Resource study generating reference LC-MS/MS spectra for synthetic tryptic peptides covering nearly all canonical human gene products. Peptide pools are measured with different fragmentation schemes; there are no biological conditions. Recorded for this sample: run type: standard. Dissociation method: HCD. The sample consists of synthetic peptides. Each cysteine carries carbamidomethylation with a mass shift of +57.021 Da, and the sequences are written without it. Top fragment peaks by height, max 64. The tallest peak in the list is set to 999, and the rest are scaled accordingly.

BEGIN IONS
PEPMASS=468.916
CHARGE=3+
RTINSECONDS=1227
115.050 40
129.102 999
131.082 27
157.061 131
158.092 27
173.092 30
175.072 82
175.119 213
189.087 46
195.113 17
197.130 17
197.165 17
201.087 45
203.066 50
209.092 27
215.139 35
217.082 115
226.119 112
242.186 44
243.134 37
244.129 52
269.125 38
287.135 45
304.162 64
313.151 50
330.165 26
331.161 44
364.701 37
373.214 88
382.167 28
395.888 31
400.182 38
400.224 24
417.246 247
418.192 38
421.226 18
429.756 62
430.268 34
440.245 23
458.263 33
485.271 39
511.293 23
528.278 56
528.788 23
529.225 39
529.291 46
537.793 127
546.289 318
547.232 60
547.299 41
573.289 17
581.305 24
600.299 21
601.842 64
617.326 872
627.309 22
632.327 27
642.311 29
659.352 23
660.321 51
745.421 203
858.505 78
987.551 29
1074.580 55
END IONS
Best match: SDKSELKAELER [high]
Intensity explained: 67%
Bonds covered: 11 of 11
Measured neutral mass: 1403.726 Da
Order taken from the database: none
Labelled peaks: 617.326: y(5), 546.289: y(4), 417.246: y(3), 175.119: y(1), 745.421: y(6), 537.793: y(9)(2+), 217.082: int. SE, 373.214: y(6)(2+), 175.072: a(2), 858.505: y(7), 601.842: y(10)(2+), 304.162: y(2), 429.756: y(7)(2+), 547.232: b(5), 528.278: y(4)-H2O, 1074.580: y(9), 244.129: int. DK, 660.321: b(6), 313.151: b(3)-H2O, 203.066: b(2), 189.087: int. SE-CO, 287.135: y(2)-NH3, 201.087: b(4)-NH3(2+), 331.161: b(3), 242.186: int. LK, 529.225: b(5)-H2O, 485.271: y(8)-H2O(2+), 418.192: b(4), 400.182: b(4)-H2O, 243.134: int. EL, 364.701: y(6)-NH3(2+), 215.139: int. EL-CO, 458.263: int. KSEL, 987.551: y(8), 642.311: b(6)-H2O, 632.327: a(6), 158.092: y(1)-NH3, 330.165: int. SEL, 528.788: y(9)-H2O(2+), 659.352: y(11)(2+), 600.299: y(5)-NH3, 421.226: b(8)-H2O(2+)